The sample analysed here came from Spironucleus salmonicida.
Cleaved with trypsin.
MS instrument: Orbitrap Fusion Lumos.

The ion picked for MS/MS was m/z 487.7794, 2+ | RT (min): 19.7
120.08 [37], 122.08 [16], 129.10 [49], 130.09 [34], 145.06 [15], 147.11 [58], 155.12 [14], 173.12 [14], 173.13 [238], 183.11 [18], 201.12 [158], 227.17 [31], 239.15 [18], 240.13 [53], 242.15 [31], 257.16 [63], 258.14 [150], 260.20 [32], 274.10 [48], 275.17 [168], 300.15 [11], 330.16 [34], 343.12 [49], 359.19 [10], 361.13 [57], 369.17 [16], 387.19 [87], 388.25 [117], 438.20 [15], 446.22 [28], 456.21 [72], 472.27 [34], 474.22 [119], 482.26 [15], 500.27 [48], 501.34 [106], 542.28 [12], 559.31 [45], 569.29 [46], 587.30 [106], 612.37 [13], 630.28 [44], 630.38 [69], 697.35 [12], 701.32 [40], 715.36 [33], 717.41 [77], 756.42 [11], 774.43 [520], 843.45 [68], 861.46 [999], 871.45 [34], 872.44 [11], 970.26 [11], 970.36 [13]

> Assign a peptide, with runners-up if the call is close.
* ISGSELIQK (99%)

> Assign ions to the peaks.
861.46,y8
774.43,y7
173.13,a2
275.17,y2
201.12,b2
258.14,b3
474.22,b5
388.25,y3
587.30,b6
501.34,y4
387.19,int(GSEL)
717.41,y6
456.21,b5-H2O
630.38,y5
843.45,y8-H2O
257.16,y2-H2O
147.11,y1
361.13,int(SGSE)
240.13,b3-H2O
129.10,y1-H2O
274.10,int(GSE)
569.29,b6-H2O
559.31,a6
330.16,int(SEL)
130.09,y1-NH3
227.17,int(LI)
242.15,int(IQ)
446.22,a5
183.11,b2-H2O
145.06,int(SG)
612.37,y5-H2O
756.42,y7-H2O

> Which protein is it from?
26S protease regulatory subunit 8 (SS50377_15189, V6LK21), residues 197 to 205.

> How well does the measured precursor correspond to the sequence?
The m/z calculates to 487.7795, so the error is -0.2 ppm.

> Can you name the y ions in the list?
y1, y2, y3, y4, y5, y6, y7 and y8.

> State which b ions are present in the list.
b2, b3, b5 and b6.